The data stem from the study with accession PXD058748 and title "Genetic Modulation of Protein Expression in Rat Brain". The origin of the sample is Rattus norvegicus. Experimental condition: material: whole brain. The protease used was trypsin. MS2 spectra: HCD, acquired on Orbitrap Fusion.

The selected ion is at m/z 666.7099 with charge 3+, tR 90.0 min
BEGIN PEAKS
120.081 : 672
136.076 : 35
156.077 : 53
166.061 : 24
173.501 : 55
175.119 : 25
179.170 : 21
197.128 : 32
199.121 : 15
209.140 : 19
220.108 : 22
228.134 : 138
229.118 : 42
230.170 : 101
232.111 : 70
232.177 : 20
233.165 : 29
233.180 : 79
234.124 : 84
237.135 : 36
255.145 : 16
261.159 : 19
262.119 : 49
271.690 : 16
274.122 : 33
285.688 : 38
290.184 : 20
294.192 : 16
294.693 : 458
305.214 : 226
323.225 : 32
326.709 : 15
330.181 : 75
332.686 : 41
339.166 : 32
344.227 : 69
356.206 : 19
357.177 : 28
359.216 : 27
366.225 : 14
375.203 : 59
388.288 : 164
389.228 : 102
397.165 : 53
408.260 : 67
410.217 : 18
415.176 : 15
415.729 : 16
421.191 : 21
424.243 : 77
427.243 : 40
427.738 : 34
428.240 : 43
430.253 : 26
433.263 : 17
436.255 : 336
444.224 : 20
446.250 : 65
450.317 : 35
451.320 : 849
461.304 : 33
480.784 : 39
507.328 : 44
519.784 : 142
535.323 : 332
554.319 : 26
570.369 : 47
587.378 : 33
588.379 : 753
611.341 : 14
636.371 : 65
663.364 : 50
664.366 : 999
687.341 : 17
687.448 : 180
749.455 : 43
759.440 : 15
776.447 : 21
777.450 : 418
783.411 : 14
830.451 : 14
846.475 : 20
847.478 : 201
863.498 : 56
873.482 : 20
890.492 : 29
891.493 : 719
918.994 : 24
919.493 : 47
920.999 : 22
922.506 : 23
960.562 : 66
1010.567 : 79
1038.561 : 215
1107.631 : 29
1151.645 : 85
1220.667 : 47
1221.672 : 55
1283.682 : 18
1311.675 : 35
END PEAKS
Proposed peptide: (tmtpro)-MVEINFLC(cam)VHK(tmtpro) (secure, 99%)
Mods: a TMTpro tag on the N-terminus, carbamidomethylation on C8 and a TMTpro tag on K11 | Chemical formula: C78[13C]14H150N18[15N]4O22S2 | Precursor error: -0.4 ppm | Share of listed intensity explained: 80% | Bond coverage: 10 of 10 | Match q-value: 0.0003 | Observed mass: 1997.108 Da | Order not shown by the fragments: none
Fragment annotation: 120.081 = immonium F, 209.140 = int. VH-CO, 228.134 = int. IN, 229.118 = int. VE, 233.165 = int. FL-CO, 234.124 = int. NF-CO, 237.135 = int. VH, 261.159 = int. FL, 262.119 = int. NF, 274.122 = int. LC(cam), 294.693 = y(2)++, 305.214 = whole tag, 339.166 = int. EIN-H2O, 344.227 = y(3)++, 357.177 = int. EIN, 375.203 = int. INF, 397.165 = int. C(cam)VH, 408.260 = a(1), 415.729 = y(4)-NH3++, 421.191 = int. FLC(cam), 424.243 = y(4)++, 436.255 = b(1), 451.320 = y(1), 480.784 = y(5)++, 507.328 = a(2), 535.323 = b(2), 554.319 = y(6)++, 570.369 = y(2)-H2O, 588.379 = y(2), 611.341 = y(7)++, 636.371 = a(3), 664.366 = b(3), 687.448 = y(3), 749.455 = a(4), 759.440 = b(4)-H2O, 777.450 = b(4), 830.451 = y(4)-NH3, 847.478 = y(4), 863.498 = a(5), 873.482 = b(5)-H2O, 891.493 = b(5), 960.562 = y(5), 1010.567 = a(6), 1038.561 = b(6), 1107.631 = y(6), 1151.645 = b(7), 1221.672 = y(7), 1283.682 = a(8), 1311.675 = b(8)